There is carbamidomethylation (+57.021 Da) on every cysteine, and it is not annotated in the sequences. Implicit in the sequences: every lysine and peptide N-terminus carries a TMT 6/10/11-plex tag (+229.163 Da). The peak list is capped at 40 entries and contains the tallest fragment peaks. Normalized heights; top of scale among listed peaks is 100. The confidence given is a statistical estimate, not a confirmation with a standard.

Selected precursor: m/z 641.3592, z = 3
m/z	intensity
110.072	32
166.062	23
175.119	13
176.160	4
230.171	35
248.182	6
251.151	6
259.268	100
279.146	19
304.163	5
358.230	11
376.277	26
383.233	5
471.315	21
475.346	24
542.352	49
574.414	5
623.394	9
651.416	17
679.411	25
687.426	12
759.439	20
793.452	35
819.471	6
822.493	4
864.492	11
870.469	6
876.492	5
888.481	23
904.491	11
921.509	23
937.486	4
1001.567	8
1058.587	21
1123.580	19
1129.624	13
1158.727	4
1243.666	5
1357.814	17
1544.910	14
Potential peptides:
1. QIAHNAGLEGSVIVER (confidence 99%)
Chemical formula: C80[13C]4H141N24[15N]O26
Theoretical neutral mass: 1921.0584 Da
Precursor mass error: -1.4 ppm
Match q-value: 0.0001
Neutral mass: 1921.056 Da
Stretches of unproven order: G10-V14
Assignments: 110.072 [Imm-H] | 175.119 [y1] | 230.171 [whole tag] | 304.163 [y2] | 358.230 [b1] | 471.315 [b2] | 542.352 [b3] | 651.416 [a4] | 679.411 [b4] | 759.439 [y7] | 793.452 [b5] | 864.492 [b6] | 870.469 [y8-H2O] | 888.481 [y8] | 904.491 [b7-NH3] | 921.509 [b7] | 1001.567 [y9] | 1058.587 [y10] | 1129.624 [y11] | 1243.666 [y12]

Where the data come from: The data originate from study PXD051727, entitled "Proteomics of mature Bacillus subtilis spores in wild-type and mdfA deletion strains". Biological source: Bacillus subtilis PY79. Experimental condition: strain: PY79; material: mature spores; extract: high pH reversed-phase peptide fraction; fraction: 3. Proteins were digested with trypsin. Spectra were acquired on Orbitrap Fusion.